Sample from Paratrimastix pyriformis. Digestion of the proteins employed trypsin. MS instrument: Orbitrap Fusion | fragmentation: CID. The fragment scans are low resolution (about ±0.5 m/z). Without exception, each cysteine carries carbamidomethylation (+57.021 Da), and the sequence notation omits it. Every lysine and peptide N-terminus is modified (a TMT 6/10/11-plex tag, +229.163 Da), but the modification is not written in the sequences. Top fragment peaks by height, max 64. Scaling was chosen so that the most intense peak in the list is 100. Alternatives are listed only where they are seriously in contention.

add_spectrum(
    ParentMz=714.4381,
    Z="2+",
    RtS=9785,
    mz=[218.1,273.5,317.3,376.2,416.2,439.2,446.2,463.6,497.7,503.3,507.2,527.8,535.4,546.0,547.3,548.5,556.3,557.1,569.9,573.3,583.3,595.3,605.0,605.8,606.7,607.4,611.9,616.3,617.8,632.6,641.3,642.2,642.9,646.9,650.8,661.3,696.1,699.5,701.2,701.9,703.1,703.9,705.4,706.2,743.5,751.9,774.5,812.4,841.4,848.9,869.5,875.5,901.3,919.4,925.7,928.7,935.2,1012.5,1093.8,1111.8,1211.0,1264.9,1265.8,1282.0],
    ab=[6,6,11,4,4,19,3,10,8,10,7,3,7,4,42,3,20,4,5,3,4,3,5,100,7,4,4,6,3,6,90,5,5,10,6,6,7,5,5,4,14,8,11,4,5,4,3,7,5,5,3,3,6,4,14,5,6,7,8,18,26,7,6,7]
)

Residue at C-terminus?
Q, glutamine.

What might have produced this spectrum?
IELQVLSVVAQ
Probability: 99%

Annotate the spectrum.
218.1 -> y2, 317.3 -> y3, 416.2 -> y4, 503.3 -> y5, 616.3 -> y6, 705.4 -> p-H2O^2, 812.4 -> b5, 925.7 -> b6, 1093.8 -> b8-H2O, 1111.8 -> b8, 1211.0 -> b9, 1264.9 -> b10-NH3, 1265.8 -> b10-NH3 M+1, 1282.0 -> b10

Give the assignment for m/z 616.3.
The ion y6 gives the peak at m/z 616.3; it corresponds to the last 6 residues (LSVVAQ), charge 1+.

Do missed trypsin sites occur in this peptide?
The peptide contains none.

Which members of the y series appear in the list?
y2, y3, y4, y5 and y6.

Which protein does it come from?
Dynein heavy chain 8 (PAPYR_5947, A0ABQ8ULL9), residues 1513 to 1523.